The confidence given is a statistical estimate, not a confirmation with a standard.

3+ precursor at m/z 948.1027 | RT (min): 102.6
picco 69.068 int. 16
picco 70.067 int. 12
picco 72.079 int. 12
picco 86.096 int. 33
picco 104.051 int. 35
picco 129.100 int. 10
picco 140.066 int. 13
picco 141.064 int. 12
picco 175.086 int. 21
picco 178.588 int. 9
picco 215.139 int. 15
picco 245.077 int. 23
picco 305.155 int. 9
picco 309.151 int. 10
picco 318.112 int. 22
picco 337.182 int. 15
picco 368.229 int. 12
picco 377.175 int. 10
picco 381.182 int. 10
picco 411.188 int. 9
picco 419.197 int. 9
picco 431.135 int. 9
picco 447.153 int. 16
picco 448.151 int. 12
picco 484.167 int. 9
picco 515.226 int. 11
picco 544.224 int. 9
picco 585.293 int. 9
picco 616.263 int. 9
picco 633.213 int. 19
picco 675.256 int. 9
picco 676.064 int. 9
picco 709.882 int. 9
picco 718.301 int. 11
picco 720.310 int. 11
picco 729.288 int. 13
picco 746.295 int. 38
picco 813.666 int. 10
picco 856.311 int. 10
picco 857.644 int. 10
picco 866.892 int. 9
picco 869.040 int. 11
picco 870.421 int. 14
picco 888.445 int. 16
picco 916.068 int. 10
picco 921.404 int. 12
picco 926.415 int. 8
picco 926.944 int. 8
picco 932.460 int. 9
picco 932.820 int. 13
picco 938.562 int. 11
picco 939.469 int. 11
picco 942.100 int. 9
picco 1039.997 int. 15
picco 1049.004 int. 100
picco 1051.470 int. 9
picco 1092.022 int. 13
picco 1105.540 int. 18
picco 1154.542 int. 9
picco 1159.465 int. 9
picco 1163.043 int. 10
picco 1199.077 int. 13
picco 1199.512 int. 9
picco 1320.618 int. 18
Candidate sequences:
1. MADEADIPTLVETLDELHEETGEER: very likely, 90%
Modifications: none; Elemental formula: C118H188N30O49S; Matched intensity: 46%; Organism: Haloferax mediterranei; Neutral mass: 2841.286 Da; Stretches of unproven order: M1-A2, P8-E19, E20-R25
Fragment matches:
picco 69.068 int. 16 [n/a]
picco 70.067 int. 12 [immonium P]
picco 72.079 int. 12 [immonium V]
picco 86.096 int. 33 [immonium L/I]
picco 104.051 int. 35 [immonium M]
picco 129.100 int. 10 [n/a]
picco 140.066 int. 13 [n/a]
picco 141.064 int. 12 [n/a]
picco 175.086 int. 21 [n/a]
picco 178.588 int. 9 [n/a]
picco 215.139 int. 15 [internal TL]
picco 245.077 int. 23 [internal DE]
picco 305.155 int. 9 [n/a]
picco 309.151 int. 10 [n/a]
picco 318.112 int. 22 [b3]
picco 337.182 int. 15 [n/a]
picco 368.229 int. 12 [n/a]
picco 377.175 int. 10 [n/a]
picco 381.182 int. 10 [n/a]
picco 411.188 int. 9 [n/a]
picco 419.197 int. 9 [n/a]
picco 431.135 int. 9 [n/a]
picco 447.153 int. 16 [b4]
picco 448.151 int. 12 [n/a]
picco 484.167 int. 9 [n/a]
picco 515.226 int. 11 [n/a]
picco 544.224 int. 9 [n/a]
picco 585.293 int. 9 [n/a]
picco 616.263 int. 9 [n/a]
picco 633.213 int. 19 [b6]
picco 675.256 int. 9 [n/a]
picco 676.064 int. 9 [n/a]
picco 709.882 int. 9 [n/a]
picco 718.301 int. 11 [a7]
picco 720.310 int. 11 [y6]
picco 729.288 int. 13 [n/a]
picco 746.295 int. 38 [b7]
picco 813.666 int. 10 [n/a]
picco 856.311 int. 10 [n/a]
picco 857.644 int. 10 [n/a]
picco 866.892 int. 9 [n/a]
picco 869.040 int. 11 [n/a]
picco 870.421 int. 14 [n/a]
picco 888.445 int. 16 [n/a]
picco 916.068 int. 10 [n/a]
picco 921.404 int. 12 [n/a]
picco 926.415 int. 8 [n/a]
picco 926.944 int. 8 [n/a]
picco 932.460 int. 9 [n/a]
picco 932.820 int. 13 [n/a]
picco 938.562 int. 11 [n/a]
picco 939.469 int. 11 [n/a]
picco 942.100 int. 9 [parent-18^3+]
picco 1039.997 int. 15 [y18-18^2+]
picco 1049.004 int. 100 [y18^2+]
picco 1051.470 int. 9 [n/a]
picco 1092.022 int. 13 [n/a]
picco 1105.540 int. 18 [y19^2+]
picco 1154.542 int. 9 [y20-17^2+]
picco 1159.465 int. 9 [n/a]
picco 1163.043 int. 10 [y20^2+]
picco 1199.077 int. 13 [n/a]
picco 1199.512 int. 9 [n/a]
picco 1320.618 int. 18 [y23^2+]

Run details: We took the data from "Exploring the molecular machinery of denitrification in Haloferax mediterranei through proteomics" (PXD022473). Organism(s): Haloferax mediterranei ATCC 33500. The study characterises the membrane proteome of the haloarchaeon Haloferax mediterranei grown anaerobically with nitrate (denitrifying conditions). Membranes were solubilised with Triton X-100 into micelles, which were enriched for denitrification enzymes by two anion-exchange chromatography steps, and the crude extract and eluates were analysed by LC-MS/MS. Recorded for this sample: strain: R-4 (ATCC 33500); material: membrane fraction (detergent micelles); genotype: wild type; treatment: anaerobic with 50 mM nitrate (denitrifying); time: 6 days anaerobic incubation; medium: 20% salt water with 0.5% yeast extract; extract: Triton X-100 solubilised membrane proteins; method: reversed-phase peptide LC, positive ESI QTOF, Auto MS/MS. Proteolysis: trypsin. Ion dissociation was performed by CID.